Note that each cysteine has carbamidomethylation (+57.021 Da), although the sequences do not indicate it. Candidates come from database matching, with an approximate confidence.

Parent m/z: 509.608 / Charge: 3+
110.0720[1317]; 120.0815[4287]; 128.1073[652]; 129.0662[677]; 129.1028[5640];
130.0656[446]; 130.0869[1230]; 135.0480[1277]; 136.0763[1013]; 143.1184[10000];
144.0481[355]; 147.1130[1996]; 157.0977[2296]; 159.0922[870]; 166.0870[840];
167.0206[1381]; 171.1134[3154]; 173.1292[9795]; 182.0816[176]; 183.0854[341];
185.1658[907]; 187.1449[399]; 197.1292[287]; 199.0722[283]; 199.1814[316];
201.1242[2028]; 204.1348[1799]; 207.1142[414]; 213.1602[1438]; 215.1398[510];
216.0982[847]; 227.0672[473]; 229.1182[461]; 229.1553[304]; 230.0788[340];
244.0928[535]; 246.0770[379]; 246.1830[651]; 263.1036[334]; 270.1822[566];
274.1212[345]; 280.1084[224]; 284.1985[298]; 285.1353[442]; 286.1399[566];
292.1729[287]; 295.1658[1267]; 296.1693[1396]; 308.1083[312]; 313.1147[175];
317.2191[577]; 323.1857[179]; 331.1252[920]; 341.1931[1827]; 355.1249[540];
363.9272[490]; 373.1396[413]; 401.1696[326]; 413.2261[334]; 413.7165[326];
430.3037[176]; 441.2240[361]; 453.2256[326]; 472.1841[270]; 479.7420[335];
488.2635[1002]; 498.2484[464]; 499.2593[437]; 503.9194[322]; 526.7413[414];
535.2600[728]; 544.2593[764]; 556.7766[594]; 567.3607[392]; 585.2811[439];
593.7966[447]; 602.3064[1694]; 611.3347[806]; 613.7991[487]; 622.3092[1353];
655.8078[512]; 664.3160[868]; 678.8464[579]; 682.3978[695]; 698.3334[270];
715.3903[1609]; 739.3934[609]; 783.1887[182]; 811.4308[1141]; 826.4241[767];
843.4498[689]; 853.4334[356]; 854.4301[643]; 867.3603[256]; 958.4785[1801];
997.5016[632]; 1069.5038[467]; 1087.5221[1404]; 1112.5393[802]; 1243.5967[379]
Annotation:
ion	m/z
y1 +K	147.1130
y2 +G	204.1348
y3 +H	341.1931
y4 +F	488.2635
y5 +N	602.3064
y6 +L	715.3903
y7 +Q	843.4498
y8 +D	958.4785
y8^2	479.7420
y9 +E	1087.5221
y9^2	544.2593
y10^2 +V	593.7966
y11^2 +G	622.3092
y12^2 +I	678.8464
b2 +GI	171.1134
b3 +I	284.1985
y1-H2O	129.1028
y1-NH3	130.0869
y3-H2O	323.1857
y5-NH3	585.2811
y7-NH3	826.4241
y7-NH3^2	413.7165
y9-H2O	1069.5038
y9-H2O^2	535.2600
y11-NH3^2	613.7991
a2	143.1184
int GV	157.0977
int VE-CO	201.1242
int DQ-CO	216.0982
int VE	229.1182
int DQ	244.0928
int IGV	270.1822
int FH	285.1353
int GVE	286.1399
int EDQ-H2O	355.1249
int EDQ	373.1396
int GVED	401.1696
Imm-H	110.0720
Imm-F	120.0815
Possible identities:
1. GIIGVEDQLNFHGK, 0.99
Mods: none
Monoisotopic mass: 1525.7889 Da
Protein: transketolase (NEMVEDRAFT_v1g162417, A7RT86)

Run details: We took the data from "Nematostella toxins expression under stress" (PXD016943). Organism: Nematostella vectensis. Sample conditions: material: whole polyps (3 females pooled); strain: North Carolina population; treatment: control (20 °C, normal conditions). Enzyme used for proteolysis: trypsin. Acquired on Q Exactive with HCD.